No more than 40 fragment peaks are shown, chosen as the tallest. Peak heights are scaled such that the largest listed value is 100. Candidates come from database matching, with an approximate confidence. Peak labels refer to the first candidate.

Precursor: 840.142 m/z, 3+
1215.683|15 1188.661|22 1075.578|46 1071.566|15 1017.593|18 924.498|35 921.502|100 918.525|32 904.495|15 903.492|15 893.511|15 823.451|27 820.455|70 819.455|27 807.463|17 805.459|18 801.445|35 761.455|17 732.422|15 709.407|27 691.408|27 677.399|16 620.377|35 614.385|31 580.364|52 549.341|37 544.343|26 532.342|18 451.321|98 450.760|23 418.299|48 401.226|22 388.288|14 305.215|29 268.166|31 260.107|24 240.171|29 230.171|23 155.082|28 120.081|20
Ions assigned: 451.321: y1 +K[TMTpro], 614.385: y2 +Y, 761.455: y3 +F, 532.342: b2 +[TMTpro]-VQ, 732.422: b4 +AE, 819.455: b5 +S, 918.525: b6 +V, 1017.593: b7 +V, 801.445: b5-H2O, 120.081: imm. F, 305.215: intact tag
Assignment: [TMTpro]-VQAESVVVSTPVQEFYK[TMTpro] - very strong, 99%
Elemental formula: C103[13C]14H186N22[15N]4O34; Cleavages seen: 8 of 16; Source protein: Obscurin (Obscn, A2AAJ9); Position in protein: 6738-6754; Taxon: Mus musculus

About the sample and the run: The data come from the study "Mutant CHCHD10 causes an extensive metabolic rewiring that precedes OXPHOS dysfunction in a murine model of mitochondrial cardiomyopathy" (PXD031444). The sample material stems from Mus musculus. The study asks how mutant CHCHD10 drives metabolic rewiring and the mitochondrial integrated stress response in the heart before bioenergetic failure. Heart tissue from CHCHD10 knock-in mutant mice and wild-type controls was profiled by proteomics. Conditions of this sample: material: heart. Proteins were proteolysed with trypsin. The peptide ions were fragmented by HCD; the mass spectrometer was Orbitrap Fusion Lumos.